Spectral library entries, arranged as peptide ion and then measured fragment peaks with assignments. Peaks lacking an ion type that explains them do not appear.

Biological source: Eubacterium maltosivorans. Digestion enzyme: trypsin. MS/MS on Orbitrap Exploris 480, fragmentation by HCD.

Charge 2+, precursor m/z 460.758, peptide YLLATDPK
129.103/10.3 [y1-18]  136.075/91.6 [imm Y]  185.128/8.0 [LA internal]  244.165/100.0 [y2]  249.160/70.7 [a2]
277.155/26.7 [b2]  531.276/17.8 [y5]  644.361/67.9 [y6]  757.446/9.9 [y7]
Match confidence: 99%

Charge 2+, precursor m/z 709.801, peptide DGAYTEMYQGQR
136.076/56.0 [imm Y]  173.055/36.1 [b2]  216.098/10.6 [a3]  244.091/55.2 [b3]  265.117/9.6 [YT internal]
360.199/18.9 [y3]  488.258/24.2 [y4]  651.317/45.9 [y5]  782.357/49.8 [y6]  911.405/65.3 [y7]
1012.447/100.0 [y8]
Match confidence: 99%

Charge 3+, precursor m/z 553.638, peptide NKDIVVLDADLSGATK
129.102/9.7 [y1-18]  159.076/15.5 [DA-28 internal]  187.072/11.6 [DA internal]  201.124/11.1 [LS internal]  229.118/33.5 [DI internal]
243.145/14.0 [b2]  248.159/13.9 [y2]  302.099/13.8 [DAD internal]  328.188/14.1 [DIV internal]  358.171/18.2 [b3]
376.219/19.5 [y4]  463.251/44.4 [y5]  471.254/27.0 [b4]  542.331/11.8 [a5]  570.324/100.0 [b5]
576.331/44.1 [y6]  641.393/9.8 [a6]  669.392/97.9 [b6]  691.359/53.5 [y7]  762.397/47.0 [y8]
782.479/9.7 [b7]  859.421/13.6 [y9-18]  877.427/96.8 [y9]  897.494/7.2 [b8]  990.509/29.2 [y10]
Match confidence: 99%